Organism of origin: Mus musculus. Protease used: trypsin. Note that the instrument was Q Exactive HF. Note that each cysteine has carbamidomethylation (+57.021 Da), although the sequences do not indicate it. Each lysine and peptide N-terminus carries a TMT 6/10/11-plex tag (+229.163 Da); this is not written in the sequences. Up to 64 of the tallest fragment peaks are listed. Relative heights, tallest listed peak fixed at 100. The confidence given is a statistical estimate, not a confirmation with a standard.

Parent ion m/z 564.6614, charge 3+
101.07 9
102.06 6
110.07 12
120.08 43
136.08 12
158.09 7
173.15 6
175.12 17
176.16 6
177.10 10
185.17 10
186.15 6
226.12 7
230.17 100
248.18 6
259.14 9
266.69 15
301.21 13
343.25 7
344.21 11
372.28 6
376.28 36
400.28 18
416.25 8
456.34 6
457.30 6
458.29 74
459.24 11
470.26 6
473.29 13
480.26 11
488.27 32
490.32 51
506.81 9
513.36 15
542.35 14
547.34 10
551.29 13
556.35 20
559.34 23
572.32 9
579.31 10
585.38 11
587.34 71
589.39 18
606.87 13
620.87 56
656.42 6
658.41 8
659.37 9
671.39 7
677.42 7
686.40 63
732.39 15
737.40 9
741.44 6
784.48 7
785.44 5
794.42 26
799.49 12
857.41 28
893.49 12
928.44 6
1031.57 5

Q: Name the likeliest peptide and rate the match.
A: GGGSVVIVGSVAGFTR
Reliability: 99%
Other possibilities: none close

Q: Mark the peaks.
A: 175.12: y1, 480.26: y4, 551.29: y5, 737.40: y7, 794.42: y8, 893.49: y9, 344.21: b2, 488.27: b4, 587.34: b5, 686.40: b6, 799.49: b7, 158.09: y1-NH3, 259.14: y2-NH3, 470.26: b4-H2O, 559.34: a5, 658.41: a6, 120.08: imm. F, 230.17: cleaved tag

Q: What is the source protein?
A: Dehydrogenase/reductase SDR family member 4 (Dhrs4, Q99LB2), residues 161 to 176.